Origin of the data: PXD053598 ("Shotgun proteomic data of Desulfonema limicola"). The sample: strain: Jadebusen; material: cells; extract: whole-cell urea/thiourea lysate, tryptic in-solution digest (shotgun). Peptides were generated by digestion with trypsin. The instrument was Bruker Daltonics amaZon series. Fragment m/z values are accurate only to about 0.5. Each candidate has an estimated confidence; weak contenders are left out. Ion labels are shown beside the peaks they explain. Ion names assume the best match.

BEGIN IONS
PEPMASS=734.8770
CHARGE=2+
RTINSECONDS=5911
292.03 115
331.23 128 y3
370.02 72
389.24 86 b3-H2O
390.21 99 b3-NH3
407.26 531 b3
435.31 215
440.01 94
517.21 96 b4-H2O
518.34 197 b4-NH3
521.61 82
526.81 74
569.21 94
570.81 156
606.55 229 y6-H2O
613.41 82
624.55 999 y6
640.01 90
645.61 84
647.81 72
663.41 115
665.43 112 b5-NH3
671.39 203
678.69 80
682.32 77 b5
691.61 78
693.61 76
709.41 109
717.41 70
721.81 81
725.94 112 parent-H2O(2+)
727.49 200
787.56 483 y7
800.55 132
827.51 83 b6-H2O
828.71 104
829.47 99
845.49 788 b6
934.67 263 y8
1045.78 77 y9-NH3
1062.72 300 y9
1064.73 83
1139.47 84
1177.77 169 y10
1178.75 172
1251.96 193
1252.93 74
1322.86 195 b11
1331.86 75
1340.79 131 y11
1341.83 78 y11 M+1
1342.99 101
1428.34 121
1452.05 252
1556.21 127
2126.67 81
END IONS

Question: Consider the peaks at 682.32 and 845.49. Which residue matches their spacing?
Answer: They sit 163.17 apart, and that matches tyrosine (Y) (residue mass 163.06).

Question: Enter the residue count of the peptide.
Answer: 12 residues in total.

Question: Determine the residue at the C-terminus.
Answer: Lysine (K)

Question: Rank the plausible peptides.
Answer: {"KYDQFYPPVIAK": "very strong, 99%"}

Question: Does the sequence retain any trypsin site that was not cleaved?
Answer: 1, on the C-terminal side of K1.